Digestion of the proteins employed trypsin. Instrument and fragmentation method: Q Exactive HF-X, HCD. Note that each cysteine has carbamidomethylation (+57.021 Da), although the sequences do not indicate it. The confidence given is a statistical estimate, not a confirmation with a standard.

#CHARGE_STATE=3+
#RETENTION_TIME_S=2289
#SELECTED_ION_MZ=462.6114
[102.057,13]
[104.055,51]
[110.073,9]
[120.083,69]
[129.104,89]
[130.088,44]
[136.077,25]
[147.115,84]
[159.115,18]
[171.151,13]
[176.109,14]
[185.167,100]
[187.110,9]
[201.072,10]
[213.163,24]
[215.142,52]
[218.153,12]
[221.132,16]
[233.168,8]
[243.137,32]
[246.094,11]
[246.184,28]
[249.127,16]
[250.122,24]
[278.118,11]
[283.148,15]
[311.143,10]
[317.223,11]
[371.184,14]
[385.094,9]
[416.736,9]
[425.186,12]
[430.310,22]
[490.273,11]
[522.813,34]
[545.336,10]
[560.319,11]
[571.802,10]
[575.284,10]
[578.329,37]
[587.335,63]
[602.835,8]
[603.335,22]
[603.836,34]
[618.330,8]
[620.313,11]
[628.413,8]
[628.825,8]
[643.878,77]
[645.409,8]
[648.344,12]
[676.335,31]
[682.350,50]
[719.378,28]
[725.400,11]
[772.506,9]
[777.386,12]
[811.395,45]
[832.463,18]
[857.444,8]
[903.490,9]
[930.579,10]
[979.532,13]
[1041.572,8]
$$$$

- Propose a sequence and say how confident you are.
  VLENGTKVDIAVK
ID confidence: 0.99
Lower-ranked matches: nothing close

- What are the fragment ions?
  immonium E: 102.057
y1-H2O: 129.104
y1-NH3: 130.088
y1: 147.115
y3++: 159.115
a2: 185.167
b2: 213.163
y2: 246.184
y3: 317.223
y4: 430.310
y10++: 522.813
y5: 545.336
y11-H2O++: 578.329
y11++: 587.335
y12++: 643.878
y7: 772.506
y9: 930.579
Probable second peptide in the scan: MNYFITDKNNK/3 at m/z 463.23, with b2 246.094, y5 618.330, y6 719.378, y7 832.463, y8 979.532